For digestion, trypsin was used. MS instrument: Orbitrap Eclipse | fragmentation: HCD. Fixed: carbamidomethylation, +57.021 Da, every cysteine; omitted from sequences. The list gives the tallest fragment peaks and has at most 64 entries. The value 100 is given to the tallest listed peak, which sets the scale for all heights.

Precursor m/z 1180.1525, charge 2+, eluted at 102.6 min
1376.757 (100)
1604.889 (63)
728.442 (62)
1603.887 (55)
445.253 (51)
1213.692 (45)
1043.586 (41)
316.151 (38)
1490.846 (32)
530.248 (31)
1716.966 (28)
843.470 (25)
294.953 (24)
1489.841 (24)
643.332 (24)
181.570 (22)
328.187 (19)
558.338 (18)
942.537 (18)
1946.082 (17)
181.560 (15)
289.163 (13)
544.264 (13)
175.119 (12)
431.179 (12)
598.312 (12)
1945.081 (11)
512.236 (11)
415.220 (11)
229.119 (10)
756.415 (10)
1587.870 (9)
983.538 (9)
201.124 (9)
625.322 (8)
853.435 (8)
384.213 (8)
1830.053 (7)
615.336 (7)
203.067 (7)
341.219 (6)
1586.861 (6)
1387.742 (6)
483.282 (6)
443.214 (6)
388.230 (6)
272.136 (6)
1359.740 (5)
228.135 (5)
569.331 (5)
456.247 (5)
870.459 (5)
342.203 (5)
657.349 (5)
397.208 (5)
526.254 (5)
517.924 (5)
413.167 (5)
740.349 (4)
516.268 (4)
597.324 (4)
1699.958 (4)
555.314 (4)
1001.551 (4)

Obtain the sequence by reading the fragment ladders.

The 2+ precursor ion, m/z 1180.1525, has neutral mass 2358.290 Da.

The y series is read from the C-terminus and starts from water plus a proton (19.018):
y1 175.119: +156.101 = R
y2 289.163: +114.044 = N
y3 388.230: +99.067 = V
y4 445.253: +57.023 = G
y5 558.338: +113.085 = L/I
y ion 728.442: +170.104 = a gap that could be A + V, or G + L/I
y ion 843.470: +115.028 = D
y ion 942.537: +99.067 = V
y ion 1043.586: +101.049 = T
y ion 1213.692: +170.106 = a gap that could be A + V, or G + L/I
y ion 1376.757: +163.065 = Y
y ion 1489.841: +113.084 = L/I
y ion 1603.887: +114.046 = N
y ion 1716.966: +113.079 = L/I
y ion 1830.053: +113.087 = L/I
y ion 1945.081: +115.028 = D
Going from the last y ion to the whole peptide (MH+): 414.22 = an unassigned stretch

From a start of one proton (1.007), the b ions read from the N-terminal end:
b2 203.067: +202.060 = a gap that could be A + M, or D + S
b3 316.151: +113.084 = L/I
b4 415.220: +99.069 = V
b5 530.248: +115.028 = D
b6 643.332: +113.084 = L/I
b7 756.415: +113.083 = L/I
b8 870.459: +114.044 = N
b9 983.538: +113.079 = L/I

What the steps support is [202.060 Da]LVDLLNLY[170.106 Da]TVD[170.104 Da]LGVNR; they leave the rest open. Mass does not tell L from I, so L stands for either.

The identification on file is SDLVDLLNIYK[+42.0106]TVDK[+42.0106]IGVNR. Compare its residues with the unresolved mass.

SD weighs 202.059, for the gap of 202.060.
K[+42.0106] weighs 170.106, for the gap of 170.106.
K[+42.0106] weighs 170.106, for the gap of 170.104.
Peptide mass: 2358.279 Da (calculated).

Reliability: probable, 90%
Fragment annotation: 175.119 y1; 289.163 y2; 388.230 y3; 445.253 y4; 558.338 y5; 728.442 y6; 843.470 y7; 942.537 y8; 1043.586 y9; 1213.692 y10; 1376.757 y11; 1489.841 y12; 1603.887 y13; 1716.966 y14; 1830.053 y15; 1945.081 y16; 203.067 b2; 316.151 b3; 415.220 b4; 530.248 b5; 643.332 b6; 756.415 b7; 870.459 b8; 983.538 b9; 272.136 y2-NH3; 1359.740 y11-NH3; 1586.861 y13-NH3; 397.208 b4-H2O; 512.236 b5-H2O; 625.322 b6-H2O; 853.435 b8-NH3; 615.336 a6; 201.124 internal-TV; 228.135 internal-LN; 229.119 internal-DL; 328.187 internal-DLV; 341.219 internal-LLN; 342.203 internal-DLL; 443.214 internal-DLVD; 456.247 internal-DLLN; 1490.846 y12 M+1; 1587.870 y13-NH3 M+1; 1604.889 y13 M+1; 1946.082 y16 M+1